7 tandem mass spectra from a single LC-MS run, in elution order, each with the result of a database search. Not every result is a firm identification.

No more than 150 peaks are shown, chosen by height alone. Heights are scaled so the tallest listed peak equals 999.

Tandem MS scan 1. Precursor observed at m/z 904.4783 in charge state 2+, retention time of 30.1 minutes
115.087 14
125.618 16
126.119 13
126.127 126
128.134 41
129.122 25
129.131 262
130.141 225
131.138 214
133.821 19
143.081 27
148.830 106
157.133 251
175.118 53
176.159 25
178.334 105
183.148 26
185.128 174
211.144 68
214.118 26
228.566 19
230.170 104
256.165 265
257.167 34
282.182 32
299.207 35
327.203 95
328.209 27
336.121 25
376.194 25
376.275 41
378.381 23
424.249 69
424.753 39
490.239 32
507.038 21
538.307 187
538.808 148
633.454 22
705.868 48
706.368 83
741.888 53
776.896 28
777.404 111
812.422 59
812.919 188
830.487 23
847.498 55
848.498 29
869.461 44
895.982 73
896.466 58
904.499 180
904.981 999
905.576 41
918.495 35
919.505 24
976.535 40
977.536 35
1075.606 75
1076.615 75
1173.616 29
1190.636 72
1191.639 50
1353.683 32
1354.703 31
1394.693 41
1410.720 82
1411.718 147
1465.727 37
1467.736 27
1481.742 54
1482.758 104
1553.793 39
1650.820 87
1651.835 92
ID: ALAAAGYDVEK[+229.1629]NNSR
ID confidence: 99%
Theoretical neutral mass: 1806.9427 Da; Order taken from the database: A1-L2, N13-S14
Fragment assignments: 175.118: y1, 376.194: y3, 490.239: y4, 847.498: y5, 976.535: y6, 1075.606: y7, 538.307: y7^2, 1190.636: y8, 1353.683: y9, 1410.720: y10, 705.868: y10^2, 1481.742: y11, 776.896: y12^2, 812.422: y13^2, 185.128: b2, 256.165: b3, 327.203: b4, 1173.616: y8-17, 157.133: a2, 299.207: a4, 895.982: p-17^2, 115.087: internal-AA-28, 143.081: internal-AA, 214.118: internal-AAA, 336.121: internal-GYD, 230.170: tag ion, 126.119: reporter ion, 126.127: reporter ion, 128.134: reporter ion, 129.131: reporter ion, 130.141: reporter ion, 131.138: reporter ion, 257.167: b3 13C, 328.209: b4 13C, 538.808: y7^2 13C, 848.498: y5 13C, 977.536: y6 13C, 1076.615: y7 13C, 1191.639: y8 13C

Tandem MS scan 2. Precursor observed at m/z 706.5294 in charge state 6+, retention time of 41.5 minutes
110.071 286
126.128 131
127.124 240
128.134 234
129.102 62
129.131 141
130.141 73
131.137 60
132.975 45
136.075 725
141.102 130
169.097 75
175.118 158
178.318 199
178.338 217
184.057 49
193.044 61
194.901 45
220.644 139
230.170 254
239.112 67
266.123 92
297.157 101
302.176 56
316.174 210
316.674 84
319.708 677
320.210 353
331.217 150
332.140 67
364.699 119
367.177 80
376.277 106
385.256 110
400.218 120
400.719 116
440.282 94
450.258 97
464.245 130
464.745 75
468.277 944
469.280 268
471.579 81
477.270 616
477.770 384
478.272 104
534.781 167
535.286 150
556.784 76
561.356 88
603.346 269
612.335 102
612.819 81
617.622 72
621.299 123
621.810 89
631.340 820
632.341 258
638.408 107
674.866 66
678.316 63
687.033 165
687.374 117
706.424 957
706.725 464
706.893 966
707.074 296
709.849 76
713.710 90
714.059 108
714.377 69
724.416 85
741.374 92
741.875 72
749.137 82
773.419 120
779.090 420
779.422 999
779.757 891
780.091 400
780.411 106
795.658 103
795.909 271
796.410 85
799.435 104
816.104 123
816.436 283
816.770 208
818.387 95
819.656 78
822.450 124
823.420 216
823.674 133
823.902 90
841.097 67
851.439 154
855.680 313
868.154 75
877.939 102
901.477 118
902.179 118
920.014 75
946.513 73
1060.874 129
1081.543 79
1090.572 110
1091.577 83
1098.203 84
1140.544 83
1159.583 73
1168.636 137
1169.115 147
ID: [+229.1629]-THYPAQQGEYQTHQPVYHK[+229.1629]IQGDDWEPRPLR as its M+1 isotope
ID confidence: 98%
Theoretical neutral mass: 4232.1346 Da; Protein match: BAG family molecular chaperone regulator 3 (BAG3, O95817); Order taken from the database: Q7-G8, Y10-Q14, P15-V16, Y17-H18, I20-D23, W25-E26, P27-R28, P29-L30
Fragment assignments: 175.118: y1, 385.256: y3, 638.408: y5, 319.708: y5^2, 477.270: y7^2, 534.781: y8^2, 741.374: y12^2, 920.014: y13^2, 713.710: y15^3, 779.090: y17^3, 331.217: b1, 468.277: b2, 631.340: b3, 316.174: b3^2, 364.699: b4^2, 799.435: b5, 400.218: b5^2, 464.245: b6^2, 556.784: b8^2, 621.299: b9^2, 450.258: b2-18, 440.282: a2, 603.346: a3, 141.102: internal-PA-28, 169.097: internal-PA, 239.112: internal-TH, 266.123: internal-HQ, 297.157: internal-PAQ, 110.071: imm. H, 136.075: imm. Y, 230.170: tag ion, 126.128: reporter ion, 127.124: reporter ion, 128.134: reporter ion, 129.131: reporter ion, 130.141: reporter ion, 131.137: reporter ion, 316.674: b3^2 13C, 320.210: y5^2 13C, 400.719: b5^2 13C, 464.745: b6^2 13C, 469.280: b2 13C, 477.770: y7^2 13C, 478.272: y7^2 13C2, 535.286: y8^2 13C, 632.341: b3 13C, 741.875: y12^2 13C, 779.422: y17^3 13C, 779.757: y17^3 13C2, 780.091: y17^3 13C3

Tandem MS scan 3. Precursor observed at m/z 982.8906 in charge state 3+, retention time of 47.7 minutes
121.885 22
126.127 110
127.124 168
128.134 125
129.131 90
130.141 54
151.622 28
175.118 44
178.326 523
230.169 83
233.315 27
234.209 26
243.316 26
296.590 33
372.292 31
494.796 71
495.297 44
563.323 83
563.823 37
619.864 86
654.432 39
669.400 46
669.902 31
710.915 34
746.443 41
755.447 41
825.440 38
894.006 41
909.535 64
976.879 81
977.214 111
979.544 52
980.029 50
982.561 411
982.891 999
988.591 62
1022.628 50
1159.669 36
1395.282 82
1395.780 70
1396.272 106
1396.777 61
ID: [+229.1629]-TANK[+229.1629]DHLVTAYNHLFETK[+229.1629]R as its M+1 isotope
ID confidence: 99%
Theoretical neutral mass: 2944.6492 Da; Protein match: Peptidyl-prolyl cis-trans isomerase FKBP3 (FKBP3, Q00688); Order taken from the database: T1-D5, T9-A10, Y11-N12, F15-K18
Fragment assignments: 175.118: y1, 909.535: y5, 1022.628: y6, 1159.669: y7, 979.544: y14^2, 988.591: b5, 494.796: b5^2, 563.323: b6^2, 619.864: b7^2, 669.400: b8^2, 755.447: b10^2, 894.006: b12^2, 710.915: b9-18^2, 746.443: b10-18^2, 976.879: p-17^3, 982.561: p^3, 230.169: tag ion, 126.127: reporter ion, 127.124: reporter ion, 128.134: reporter ion, 129.131: reporter ion, 130.141: reporter ion, 495.297: b5^2 13C, 563.823: b6^2 13C, 669.902: b8^2 13C, 977.214: p-17^3 13C, 982.891: p^3 13C

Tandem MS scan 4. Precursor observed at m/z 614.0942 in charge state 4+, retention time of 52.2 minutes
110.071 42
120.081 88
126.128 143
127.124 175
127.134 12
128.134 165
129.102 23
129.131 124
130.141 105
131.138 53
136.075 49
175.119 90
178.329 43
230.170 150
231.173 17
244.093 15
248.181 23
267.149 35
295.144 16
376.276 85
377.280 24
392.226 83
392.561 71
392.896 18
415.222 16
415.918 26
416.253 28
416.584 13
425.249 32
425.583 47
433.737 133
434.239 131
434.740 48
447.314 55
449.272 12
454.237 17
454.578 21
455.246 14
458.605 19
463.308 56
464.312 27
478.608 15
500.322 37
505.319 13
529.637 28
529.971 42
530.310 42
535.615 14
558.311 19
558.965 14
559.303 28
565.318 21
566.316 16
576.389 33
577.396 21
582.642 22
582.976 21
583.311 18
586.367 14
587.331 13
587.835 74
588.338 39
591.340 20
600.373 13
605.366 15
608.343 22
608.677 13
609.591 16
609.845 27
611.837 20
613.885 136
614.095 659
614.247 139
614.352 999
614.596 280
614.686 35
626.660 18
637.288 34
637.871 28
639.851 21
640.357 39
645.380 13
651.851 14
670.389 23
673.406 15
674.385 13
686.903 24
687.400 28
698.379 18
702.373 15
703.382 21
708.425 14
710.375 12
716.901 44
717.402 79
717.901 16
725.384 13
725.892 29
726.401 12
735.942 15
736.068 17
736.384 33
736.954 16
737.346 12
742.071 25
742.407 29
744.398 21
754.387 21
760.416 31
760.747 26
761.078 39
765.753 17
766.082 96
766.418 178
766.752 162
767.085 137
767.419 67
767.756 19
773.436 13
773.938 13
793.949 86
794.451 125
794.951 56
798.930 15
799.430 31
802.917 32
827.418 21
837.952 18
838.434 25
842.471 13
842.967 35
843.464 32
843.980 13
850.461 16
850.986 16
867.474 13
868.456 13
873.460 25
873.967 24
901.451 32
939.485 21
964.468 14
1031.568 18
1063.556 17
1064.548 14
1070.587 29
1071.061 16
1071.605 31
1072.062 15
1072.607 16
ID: [+229.1629]-STFHK[+229.1629]DVVVDLVC[+57.0215]YRR as its M+1 isotope
ID confidence: 75%
Fragment assignments: 175.119: y1, 433.737: y6^2, 639.851: y10^2, 565.318: b3, 702.373: b4, 587.835: b6^2, 392.226: b6^3, 425.249: b7^3, 686.903: b8^2, 793.949: b10^2, 529.637: b10^3, 637.288: y4-17, 964.468: y7-17, 867.474: y12-17^2, 674.385: a4, 609.591: p-17^4, 110.071: imm. H, 120.081: imm. F, 136.075: imm. Y, 230.170: tag ion, 126.128: reporter ion, 127.124: reporter ion, 127.134: reporter ion, 128.134: reporter ion, 129.131: reporter ion, 130.141: reporter ion, 131.138: reporter ion, 231.173: tag ion 13C, 392.561: b6^3 13C, 392.896: b6^3 13C2, 425.583: b7^3 13C, 434.239: y6^2 13C, 434.740: y6^2 13C2, 529.971: b10^3 13C, 530.310: b10^3 13C2, 566.316: b3 13C, 588.338: b6^2 13C, 609.845: p-17^4 13C, 640.357: y10^2 13C, 687.400: b8^2 13C, 703.382: b4 13C, 794.451: b10^2 13C, 794.951: b10^2 13C2

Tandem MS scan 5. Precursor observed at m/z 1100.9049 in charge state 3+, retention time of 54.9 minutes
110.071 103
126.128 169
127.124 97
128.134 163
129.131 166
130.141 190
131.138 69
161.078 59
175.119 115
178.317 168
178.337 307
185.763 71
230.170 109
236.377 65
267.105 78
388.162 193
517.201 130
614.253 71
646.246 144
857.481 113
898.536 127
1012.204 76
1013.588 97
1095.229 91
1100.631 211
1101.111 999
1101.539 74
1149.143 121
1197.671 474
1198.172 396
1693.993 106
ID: SYHEEFNPPK[+229.1629]EPMK[+229.1629]DDITGEPLIR
ID confidence: 90%
Theoretical neutral mass: 3299.6902 Da; Protein match: Adenylate kinase 2, mitochondrial (AK2, P54819); Order taken from the database: S1-H3, F6-N7, P9-E11, P12-D16, I17-I23
Fragment assignments: 175.119: y1, 898.536: y8, 857.481: y13^2, 1149.143: y16^2, 1197.671: y17^2, 388.162: b3, 517.201: b4, 646.246: b5, 1095.229: p-17^3, 110.071: imm. H, 230.170: tag ion, 126.128: reporter ion, 127.124: reporter ion, 128.134: reporter ion, 129.131: reporter ion, 130.141: reporter ion, 131.138: reporter ion, 1198.172: y17^2 13C

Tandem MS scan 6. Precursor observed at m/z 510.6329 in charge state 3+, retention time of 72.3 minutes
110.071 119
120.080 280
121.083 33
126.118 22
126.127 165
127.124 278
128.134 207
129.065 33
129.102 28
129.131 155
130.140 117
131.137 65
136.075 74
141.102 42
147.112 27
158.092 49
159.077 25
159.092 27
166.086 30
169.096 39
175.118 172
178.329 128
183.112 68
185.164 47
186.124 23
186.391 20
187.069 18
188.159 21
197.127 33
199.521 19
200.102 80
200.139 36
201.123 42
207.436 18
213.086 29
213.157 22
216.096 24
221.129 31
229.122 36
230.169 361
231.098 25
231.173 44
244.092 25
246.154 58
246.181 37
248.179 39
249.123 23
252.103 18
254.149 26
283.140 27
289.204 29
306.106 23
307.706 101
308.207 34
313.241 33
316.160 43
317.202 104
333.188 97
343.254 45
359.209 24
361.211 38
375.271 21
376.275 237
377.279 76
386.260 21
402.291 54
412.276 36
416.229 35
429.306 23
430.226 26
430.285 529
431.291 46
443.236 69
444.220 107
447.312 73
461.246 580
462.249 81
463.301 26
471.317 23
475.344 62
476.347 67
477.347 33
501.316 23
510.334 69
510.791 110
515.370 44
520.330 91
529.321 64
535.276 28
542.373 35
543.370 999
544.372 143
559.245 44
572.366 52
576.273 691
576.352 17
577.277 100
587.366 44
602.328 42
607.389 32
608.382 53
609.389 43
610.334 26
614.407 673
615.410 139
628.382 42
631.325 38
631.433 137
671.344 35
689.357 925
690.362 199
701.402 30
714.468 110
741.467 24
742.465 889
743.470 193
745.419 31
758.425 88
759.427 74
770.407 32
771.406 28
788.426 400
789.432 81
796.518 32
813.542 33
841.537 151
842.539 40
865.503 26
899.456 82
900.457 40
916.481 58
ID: [+229.1629]-SILAQVLDQSAR
ID confidence: 99%
Theoretical neutral mass: 1528.8776 Da; Protein match: Programmed cell death protein 5 (PDCD5, O14737); Order taken from the database: none
Fragment assignments: 175.118: y1, 246.154: y2, 333.188: y3, 461.246: y4, 576.273: y5, 689.357: y6, 788.426: y7, 916.481: y8, 317.202: b1, 430.285: b2, 543.370: b3, 614.407: b4, 742.465: b5, 841.537: b6, 158.092: y1-17, 316.160: y3-17, 443.236: y4-18, 444.220: y4-17, 559.245: y5-17, 671.344: y6-18, 770.407: y7-18, 899.456: y8-17, 412.276: b2-18, 289.204: a1, 402.291: a2, 515.370: a3, 714.468: a5, 813.542: a6, 159.077: internal-SA, 185.164: internal-VL-28, 200.102: internal-AQ, 213.157: internal-VL, 216.096: internal-QS, 244.092: internal-DQ, 230.169: tag ion, 126.118: reporter ion, 126.127: reporter ion, 127.124: reporter ion, 128.134: reporter ion, 129.131: reporter ion, 130.140: reporter ion, 131.137: reporter ion, 231.173: tag ion 13C, 431.291: b2 13C, 462.249: y4 13C, 544.372: b3 13C, 577.277: y5 13C, 615.410: b4 13C, 690.362: y6 13C, 743.470: b5 13C, 771.406: y7-18 13C, 789.432: y7 13C, 842.539: b6 13C, 900.457: y8-17 13C

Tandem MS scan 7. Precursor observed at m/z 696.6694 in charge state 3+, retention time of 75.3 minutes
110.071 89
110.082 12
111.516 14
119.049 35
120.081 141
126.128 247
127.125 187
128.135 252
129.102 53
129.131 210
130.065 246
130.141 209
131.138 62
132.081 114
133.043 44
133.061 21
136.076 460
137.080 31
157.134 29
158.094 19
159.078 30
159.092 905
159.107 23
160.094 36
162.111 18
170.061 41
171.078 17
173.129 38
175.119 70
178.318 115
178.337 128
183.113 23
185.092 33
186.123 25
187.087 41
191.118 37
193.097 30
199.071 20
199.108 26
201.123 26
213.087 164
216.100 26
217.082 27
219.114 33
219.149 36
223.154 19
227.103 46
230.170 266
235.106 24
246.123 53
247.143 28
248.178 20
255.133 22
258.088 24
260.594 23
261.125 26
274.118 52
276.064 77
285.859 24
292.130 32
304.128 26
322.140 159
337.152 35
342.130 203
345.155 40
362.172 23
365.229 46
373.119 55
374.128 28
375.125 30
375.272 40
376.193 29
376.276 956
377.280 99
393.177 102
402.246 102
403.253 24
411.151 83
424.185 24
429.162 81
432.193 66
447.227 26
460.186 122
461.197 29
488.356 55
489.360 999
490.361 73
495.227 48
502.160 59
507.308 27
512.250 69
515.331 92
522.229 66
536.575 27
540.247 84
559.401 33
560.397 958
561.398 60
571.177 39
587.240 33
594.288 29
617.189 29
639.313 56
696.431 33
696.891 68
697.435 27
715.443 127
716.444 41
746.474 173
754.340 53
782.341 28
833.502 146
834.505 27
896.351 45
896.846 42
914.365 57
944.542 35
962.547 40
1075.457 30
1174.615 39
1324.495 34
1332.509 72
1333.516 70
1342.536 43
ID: TGYAFVDC[+57.0215]PDESWALK[+229.1629]
ID confidence: 99%
Theoretical neutral mass: 2086.9873 Da; Protein match: Insulin-like growth factor 2 mRNA-binding protein 3 (IGF2BP3, O00425); Order taken from the database: T1-G2, P9-D10
Fragment assignments: 376.276: y1, 489.360: y2, 560.397: y3, 746.474: y4, 833.502: y5, 962.547: y6, 1174.615: y8, 159.078: b2, 322.140: b3, 393.177: b4, 540.247: b5, 639.313: b6, 754.340: b7, 914.365: b8, 1342.536: b12, 365.229: y4-17^2, 944.542: y6-18, 304.128: b3-18, 522.229: b5-18, 896.351: b8-18, 1324.495: b12-18, 512.250: a5, 185.092: internal-PD-28, 191.118: internal-AF-28, 199.071: internal-ES-18, 213.087: internal-PD, 217.082: internal-ES, 219.114: internal-AF, 219.149: internal-FV-28, 235.106: internal-YA, 246.123: internal-SW-28, 247.143: internal-FV, 274.118: internal-SW, 276.064: internal-DC[+57.0215], 292.130: internal-GYA, 342.130: internal-PDE, 345.155: internal-SWA, 362.172: internal-FVD, 373.119: internal-DC[+57.0215]P, 429.162: internal-PDES, 502.160: internal-C[+57.0215]PDE, 120.081: imm. F, 133.043: imm. C(cam), 136.076: imm. Y, 159.092: imm. W, 230.170: tag ion, 126.128: reporter ion, 127.125: reporter ion, 128.135: reporter ion, 129.131: reporter ion, 130.141: reporter ion, 131.138: reporter ion, 137.080: imm. Y 13C, 160.094: imm. W 13C, 377.280: y1 13C, 490.361: y2 13C, 561.398: y3 13C, 834.505: y5 13C

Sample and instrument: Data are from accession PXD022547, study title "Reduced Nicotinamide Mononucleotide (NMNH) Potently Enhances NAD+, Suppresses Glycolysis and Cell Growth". Material from Homo sapiens was analysed. Recorded for this sample: material: cultured cells. The peptides come from proteins digested with trypsin. Acquisition details: instrument Orbitrap Fusion Lumos, fragmentation HCD.